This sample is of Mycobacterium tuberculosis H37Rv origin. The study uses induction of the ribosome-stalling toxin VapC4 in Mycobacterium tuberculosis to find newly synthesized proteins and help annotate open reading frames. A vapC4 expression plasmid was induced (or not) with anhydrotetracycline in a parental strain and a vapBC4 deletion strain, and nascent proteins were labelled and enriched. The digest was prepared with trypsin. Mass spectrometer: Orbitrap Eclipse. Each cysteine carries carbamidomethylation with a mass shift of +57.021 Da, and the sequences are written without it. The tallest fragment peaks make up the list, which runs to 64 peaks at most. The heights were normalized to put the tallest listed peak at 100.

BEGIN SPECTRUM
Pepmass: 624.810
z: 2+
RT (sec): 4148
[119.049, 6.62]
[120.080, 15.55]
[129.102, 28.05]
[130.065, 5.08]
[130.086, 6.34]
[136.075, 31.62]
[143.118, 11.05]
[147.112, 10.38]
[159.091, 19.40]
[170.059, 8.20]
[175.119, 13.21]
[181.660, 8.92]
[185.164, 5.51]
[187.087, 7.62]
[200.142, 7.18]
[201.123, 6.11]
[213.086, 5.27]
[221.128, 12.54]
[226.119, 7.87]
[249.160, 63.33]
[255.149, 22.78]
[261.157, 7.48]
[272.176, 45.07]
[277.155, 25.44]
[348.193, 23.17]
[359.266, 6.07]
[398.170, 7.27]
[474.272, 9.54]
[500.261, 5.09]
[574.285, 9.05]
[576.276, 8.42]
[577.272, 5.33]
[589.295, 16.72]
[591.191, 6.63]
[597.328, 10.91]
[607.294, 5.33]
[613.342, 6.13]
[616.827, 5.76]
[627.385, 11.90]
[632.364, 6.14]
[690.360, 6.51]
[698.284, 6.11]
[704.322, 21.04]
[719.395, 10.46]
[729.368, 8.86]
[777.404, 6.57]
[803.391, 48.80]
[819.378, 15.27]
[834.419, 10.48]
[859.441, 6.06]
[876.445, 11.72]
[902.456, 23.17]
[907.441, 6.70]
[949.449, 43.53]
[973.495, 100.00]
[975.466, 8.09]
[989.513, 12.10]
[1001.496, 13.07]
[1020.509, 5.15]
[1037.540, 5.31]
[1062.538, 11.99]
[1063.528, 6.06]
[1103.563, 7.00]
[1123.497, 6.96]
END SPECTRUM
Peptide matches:
#1 WIDDSSADVIK, confident
Mods: none | Elemental formula: C55H85N13O20 | Matched intensity: 21% | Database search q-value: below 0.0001 | Protein match: Uncharacterized protein (A4S10_01220, A0A0E8NL02) | Order not fixed by the main ion series: S6-D8, V9-I10
Fragment ions: a2 = 272.176 | y9 = 949.449 | y1-H2O = 129.102 | Imm-W = 159.091 | y10 = 1062.538 | y8 = 834.419 | y7 = 719.395 | y1 = 147.112 | y1-NH3 = 130.086 | y6 = 632.364 | y3 = 359.266
Probable co-eluting peptide: YIAVVDDVAER [z=2] - y1 = 175.119 | b2 = 277.155 | b3 = 348.193 | y5 = 589.295 | y6 = 704.322 | y7 = 803.391 | y8 = 902.456 | y9 = 973.495